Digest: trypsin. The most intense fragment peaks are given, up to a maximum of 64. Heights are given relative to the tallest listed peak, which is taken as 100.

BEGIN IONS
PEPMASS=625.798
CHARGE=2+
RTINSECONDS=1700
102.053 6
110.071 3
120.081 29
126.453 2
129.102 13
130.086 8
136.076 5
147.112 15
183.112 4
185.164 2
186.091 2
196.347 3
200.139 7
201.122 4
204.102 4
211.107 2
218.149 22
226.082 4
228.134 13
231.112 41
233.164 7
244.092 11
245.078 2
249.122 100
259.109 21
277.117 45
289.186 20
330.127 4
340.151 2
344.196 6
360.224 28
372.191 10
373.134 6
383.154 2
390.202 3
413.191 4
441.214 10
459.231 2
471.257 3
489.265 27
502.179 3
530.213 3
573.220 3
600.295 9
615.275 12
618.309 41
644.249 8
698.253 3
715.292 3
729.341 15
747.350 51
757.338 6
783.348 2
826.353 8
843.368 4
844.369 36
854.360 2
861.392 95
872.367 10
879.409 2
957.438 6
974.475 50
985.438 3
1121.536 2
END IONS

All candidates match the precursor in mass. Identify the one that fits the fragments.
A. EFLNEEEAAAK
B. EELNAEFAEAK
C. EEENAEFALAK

Option A: EFLNEEEAAAK. Ion matches (b and y): 12 for A, 4 for B and 5 for C.

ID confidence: firm
Matched peaks:
m/z 147.112: y(1)
m/z 218.149: y(2)
m/z 289.186: y(3)
m/z 360.224: y(4)
m/z 489.265: y(5)
m/z 618.309: y(6)
m/z 747.350: y(7)
m/z 861.392: y(8)
m/z 974.475: y(9)
m/z 1121.536: y(10)
m/z 277.117: b(2)
m/z 390.202: b(3)
m/z 129.102: y(1)-H2O
m/z 130.086: y(1)-NH3
m/z 200.139: y(2)-H2O
m/z 201.122: y(2)-NH3
m/z 471.257: y(5)-H2O
m/z 600.295: y(6)-H2O
m/z 729.341: y(7)-H2O
m/z 844.369: y(8)-NH3
m/z 259.109: b(2)-H2O
m/z 372.191: b(3)-H2O
m/z 615.275: b(5)-H2O
m/z 249.122: a(2)
m/z 226.082: int. NE-H2O
m/z 228.134: int. LN
m/z 244.092: int. NE
m/z 330.127: int. EEA
m/z 373.134: int. NEE
m/z 502.179: int. NEEE
m/z 120.081: immonium F